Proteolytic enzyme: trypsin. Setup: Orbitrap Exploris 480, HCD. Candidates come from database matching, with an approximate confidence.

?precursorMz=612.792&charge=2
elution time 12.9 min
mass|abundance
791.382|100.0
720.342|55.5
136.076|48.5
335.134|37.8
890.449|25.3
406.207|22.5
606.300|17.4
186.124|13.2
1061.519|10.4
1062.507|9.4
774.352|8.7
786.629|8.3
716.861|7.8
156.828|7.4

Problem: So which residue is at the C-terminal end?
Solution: That is arginine (R).

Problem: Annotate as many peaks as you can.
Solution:
m/z 606.300: y5
m/z 720.342: y6 +N
m/z 791.382: y7 +A
m/z 890.449: y8 +V
m/z 1061.519: y10 +GN
m/z 335.134: b3 +YGN
m/z 774.352: y7-NH3
m/z 136.076: Imm-Y

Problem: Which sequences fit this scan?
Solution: YGNVANSMNVR
Confidence in the match: 99%

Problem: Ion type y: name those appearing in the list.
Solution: y5, y6, y7, y8 and y10.